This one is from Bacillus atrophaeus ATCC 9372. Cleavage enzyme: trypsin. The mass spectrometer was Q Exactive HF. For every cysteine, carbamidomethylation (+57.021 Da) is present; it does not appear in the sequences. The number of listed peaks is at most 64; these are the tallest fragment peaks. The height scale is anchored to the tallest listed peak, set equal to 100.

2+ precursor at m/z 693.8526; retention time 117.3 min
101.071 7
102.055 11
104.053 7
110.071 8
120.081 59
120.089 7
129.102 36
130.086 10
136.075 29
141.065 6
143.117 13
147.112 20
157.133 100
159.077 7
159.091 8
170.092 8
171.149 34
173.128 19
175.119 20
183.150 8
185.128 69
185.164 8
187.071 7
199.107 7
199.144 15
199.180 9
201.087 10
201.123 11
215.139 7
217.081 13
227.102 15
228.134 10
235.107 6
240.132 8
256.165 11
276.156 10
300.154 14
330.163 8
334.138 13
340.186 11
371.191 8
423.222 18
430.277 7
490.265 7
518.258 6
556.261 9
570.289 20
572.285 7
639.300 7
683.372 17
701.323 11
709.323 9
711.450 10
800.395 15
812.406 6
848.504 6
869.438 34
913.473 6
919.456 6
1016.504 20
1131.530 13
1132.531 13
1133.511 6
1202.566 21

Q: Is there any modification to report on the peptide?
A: Yes. On the peptide: deamidation on Q7.

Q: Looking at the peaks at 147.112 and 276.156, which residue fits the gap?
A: The observed gap, 129.044, agrees with the residue mass of glutamate (E), 129.043.

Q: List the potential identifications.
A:
* ALADFGQ(deam)LFFEK [98%]

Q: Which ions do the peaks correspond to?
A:
- immonium E, 102.055
- immonium F, 120.081
- y1-H2O, 129.102
- y1-NH3, 130.086
- y1, 147.112
- a2, 157.133
- internal-AD-CO, 159.077
- b2, 185.128
- internal-AD, 187.071
- b3, 256.165
- y2, 276.156
- internal-LAD, 300.154
- internal-ADF, 334.138
- b4, 371.191
- y3, 423.222
- a5, 490.265
- b5, 518.258
- y4, 570.289
- y5, 683.372
- y7, 869.438
- y8, 1016.504
- y9, 1131.530
- y9 isotope, 1132.531
- y10, 1202.566

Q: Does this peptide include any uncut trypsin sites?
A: No site was missed.

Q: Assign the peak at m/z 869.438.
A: The peak at m/z 869.438 is assigned to y7, which represents the last 7 residues (GQLFFEK), charge 1+.